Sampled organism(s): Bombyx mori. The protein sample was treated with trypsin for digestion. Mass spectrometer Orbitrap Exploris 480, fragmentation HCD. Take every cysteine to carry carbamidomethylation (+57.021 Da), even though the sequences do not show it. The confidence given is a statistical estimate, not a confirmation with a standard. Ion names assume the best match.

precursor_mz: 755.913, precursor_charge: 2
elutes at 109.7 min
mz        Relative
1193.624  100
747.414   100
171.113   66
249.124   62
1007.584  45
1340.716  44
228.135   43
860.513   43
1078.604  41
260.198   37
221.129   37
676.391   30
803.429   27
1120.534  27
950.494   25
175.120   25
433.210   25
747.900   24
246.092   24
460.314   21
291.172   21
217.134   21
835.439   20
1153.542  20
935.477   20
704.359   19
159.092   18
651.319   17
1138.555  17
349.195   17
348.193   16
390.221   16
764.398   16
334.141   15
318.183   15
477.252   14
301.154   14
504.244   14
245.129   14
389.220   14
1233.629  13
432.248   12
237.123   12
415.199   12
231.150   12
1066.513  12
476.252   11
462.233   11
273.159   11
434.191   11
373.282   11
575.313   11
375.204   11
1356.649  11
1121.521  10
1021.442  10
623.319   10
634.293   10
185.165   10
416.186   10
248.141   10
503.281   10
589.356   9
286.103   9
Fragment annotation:
y2 +IK: 260.198
y3 +L: 373.282
y4 +S: 460.314
y5 +E: 589.356
y6 +S: 676.391
y8 +LA: 860.513
y9 +F: 1007.584
y10 +A: 1078.604
y12 +FD: 1340.716
b1 +(+42.01)-K: 171.113
b2 +F: 318.183
b3 +D: 433.210
b4 +A: 504.244
b5 +F: 651.319
b6 +L: 764.398
b7 +A: 835.439
b10 +SES: 1138.555
b2-NH3: 301.154
b3-H2O: 415.199
b3-NH3: 416.186
b5-NH3: 634.293
b10-H2O: 1120.534
b10-NH3: 1121.521
b11-H2O: 1233.629
a4: 476.252
a5: 623.319
internal-FDA: 334.141
Interpretation: (+42.01)-KFDAFLASESLIK (prob. 90%)
Modified residues: acetylation on the N-terminus; Elemental formula: C71H111N15O21; Calculated monoisotopic mass: 1509.8079 Da; Bond coverage: 11 of 12; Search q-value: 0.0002; From protein: Large ribosomal subunit protein uL1 (RpL10A, Q5UAS9); Location: 106-118; Species: Bombyx mori; Precursor neutral mass: 1509.811 Da